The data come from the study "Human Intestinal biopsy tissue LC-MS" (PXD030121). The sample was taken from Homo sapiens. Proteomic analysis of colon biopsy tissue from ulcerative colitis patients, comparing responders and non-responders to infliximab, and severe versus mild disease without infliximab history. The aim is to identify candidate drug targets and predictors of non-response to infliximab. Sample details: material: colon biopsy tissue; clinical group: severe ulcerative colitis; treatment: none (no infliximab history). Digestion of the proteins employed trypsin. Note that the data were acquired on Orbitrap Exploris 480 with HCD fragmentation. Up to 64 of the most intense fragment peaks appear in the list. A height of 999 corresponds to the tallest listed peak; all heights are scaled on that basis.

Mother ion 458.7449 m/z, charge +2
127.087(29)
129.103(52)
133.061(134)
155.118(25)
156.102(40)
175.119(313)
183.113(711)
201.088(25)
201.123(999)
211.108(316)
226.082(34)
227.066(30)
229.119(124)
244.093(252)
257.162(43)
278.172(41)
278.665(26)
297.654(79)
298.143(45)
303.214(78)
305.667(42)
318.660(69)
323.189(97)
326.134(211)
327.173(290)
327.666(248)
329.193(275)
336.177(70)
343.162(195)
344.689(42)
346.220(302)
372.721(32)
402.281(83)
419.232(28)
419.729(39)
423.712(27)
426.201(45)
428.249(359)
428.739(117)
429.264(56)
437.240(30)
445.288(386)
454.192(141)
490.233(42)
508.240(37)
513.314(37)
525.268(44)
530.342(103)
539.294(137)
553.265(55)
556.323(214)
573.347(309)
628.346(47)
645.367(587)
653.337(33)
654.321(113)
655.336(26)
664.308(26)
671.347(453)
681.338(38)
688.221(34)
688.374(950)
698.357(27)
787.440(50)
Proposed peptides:
- EVDQVK(carb)R (90%)
Mods: carbamylation on K6; Elemental formula: C37H65N13O14; Monoisotopic mass: 915.4774 Da; Error: -2.3 ppm; Share of listed intensity explained: 57%; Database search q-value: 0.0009; Protein: Marginal zone B- and B1-cell-specific protein (MZB1, Q8WU39); Residues: 106-112; Species: Homo sapiens; Neutral mass: 915.475 Da; Order not shown by the fragments: none
Assigned peaks: 175.119 [y1] | 201.123 [a2] | 211.108 [b2-H2O] | 229.119 [b2] | 244.093 [int. DQ] | 278.665 [y4-NH3^2] | 326.134 [b3-H2O] | 329.193 [y2-NH3] | 336.177 [y5-NH3^2] | 343.162 [int. VDQ] | 344.689 [y5^2] | 346.220 [y2] | 445.288 [y3] | 454.192 [b4-H2O] | 553.265 [b5-H2O] | 556.323 [y4-NH3] | 573.347 [y4] | 671.347 [y5-NH3] | 688.374 [y5] | 787.440 [y6]